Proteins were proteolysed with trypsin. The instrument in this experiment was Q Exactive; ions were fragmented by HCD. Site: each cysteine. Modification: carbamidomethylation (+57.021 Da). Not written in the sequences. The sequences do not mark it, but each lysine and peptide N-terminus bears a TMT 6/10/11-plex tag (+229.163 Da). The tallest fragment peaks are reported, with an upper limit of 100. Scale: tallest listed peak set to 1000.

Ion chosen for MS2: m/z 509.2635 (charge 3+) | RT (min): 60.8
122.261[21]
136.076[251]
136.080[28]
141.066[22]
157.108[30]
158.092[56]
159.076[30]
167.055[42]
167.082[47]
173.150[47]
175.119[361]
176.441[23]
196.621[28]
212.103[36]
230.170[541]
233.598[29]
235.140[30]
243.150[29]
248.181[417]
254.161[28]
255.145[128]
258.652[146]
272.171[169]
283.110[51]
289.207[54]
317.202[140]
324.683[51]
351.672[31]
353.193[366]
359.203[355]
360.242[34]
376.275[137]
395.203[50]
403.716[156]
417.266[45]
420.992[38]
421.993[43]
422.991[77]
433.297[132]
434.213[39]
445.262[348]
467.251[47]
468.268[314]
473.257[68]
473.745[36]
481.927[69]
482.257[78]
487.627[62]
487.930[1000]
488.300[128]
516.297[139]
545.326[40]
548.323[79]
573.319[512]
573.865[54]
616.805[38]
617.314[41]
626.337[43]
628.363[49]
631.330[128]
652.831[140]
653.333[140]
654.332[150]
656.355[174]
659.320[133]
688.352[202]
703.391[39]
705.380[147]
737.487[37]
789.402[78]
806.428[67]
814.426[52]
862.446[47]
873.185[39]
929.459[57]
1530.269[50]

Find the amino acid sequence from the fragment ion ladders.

The precursor appears at m/z 509.2635 with charge 3+; its neutral mass is 1524.769 Da.

y ladder (C-terminus first), start = water + proton (19.018):
y1 175.119: +156.101 = R
y2 272.171: +97.052 = P
y ion 705.380: +433.209 = a gap (residues unknown)
y ion 806.428: +101.048 = T
Gap between the last y ion and the whole peptide (MH+): 719.35 = a gap (residues unknown)

For the b series, read from the N-terminus and start from a proton (1.007):
b1 317.202: +316.195 = S with the terminal +229.16
b2 445.262: +128.060 = Q
b3 516.297: +71.035 = A
b4 573.319: +57.022 = G

Joining the ladders at b 573.319 and y 806.428: 147.04 = M(+15.99)

From these steps alone: SQAGM[+15.9949]T<433.209>PR.

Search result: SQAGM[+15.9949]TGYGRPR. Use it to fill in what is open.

Gap 433.209 -> GYGR (433.207)
Peptide mass: 1524.767 Da (calculated).

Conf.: 99%
Identified fragments: 136.076 imm Y | 141.066 int TG-H2O | 157.108 y1-H2O | 158.092 y1-NH3 | 159.076 int TG | 175.119 y1 | 230.170 tag ion | 243.150 y4++ | 254.161 y2-H2O | 255.145 y2-NH3 | 272.171 y2 | 289.207 a1 | 317.202 b1 | 324.683 y5++ | 353.193 y6++ | 395.203 y7-NH3++ | 403.716 y7++ | 417.266 a2 | 434.213 int GYGR | 445.262 b2 | 468.268 y4-NH3 | 487.930 precursor-CH4SO+++ | 488.300 a3 | 516.297 b3 | 545.326 a4 | 573.319 b4 | 631.330 y5-NH3 | 656.355 b5-CH4SO | 688.352 y6-NH3 | 705.380 y6 | 789.402 y7-NH3 | 806.428 y7 | 814.426 b7-CH4SO